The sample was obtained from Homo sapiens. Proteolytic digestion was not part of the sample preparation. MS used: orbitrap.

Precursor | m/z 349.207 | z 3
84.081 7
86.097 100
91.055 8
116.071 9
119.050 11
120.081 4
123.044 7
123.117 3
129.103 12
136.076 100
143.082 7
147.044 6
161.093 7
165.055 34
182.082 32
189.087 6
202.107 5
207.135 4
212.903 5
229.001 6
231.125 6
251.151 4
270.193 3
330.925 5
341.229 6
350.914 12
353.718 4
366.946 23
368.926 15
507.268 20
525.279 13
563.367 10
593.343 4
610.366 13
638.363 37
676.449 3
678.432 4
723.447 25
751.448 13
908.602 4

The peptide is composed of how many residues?
Length: 9 residues.

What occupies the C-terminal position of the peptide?
Y = tyrosine.

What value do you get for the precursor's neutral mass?
From (m/z − 1.00728) × 3 we get 1044.599 Da.

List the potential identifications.
STAKHLLLY (prob. 99%)

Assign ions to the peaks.
y1 182.082
b2 189.087
b5 525.279
b6 638.363
b7 751.448
b5-H2O 507.268
a2 161.093
a6 610.366
HL internal 251.151
K-NH3 immonium 84.081
L/I immonium 86.097
Y immonium 136.076

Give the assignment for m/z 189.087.
m/z 189.087 corresponds to b2, i.e. the first 2 residues (ST), charge 1+.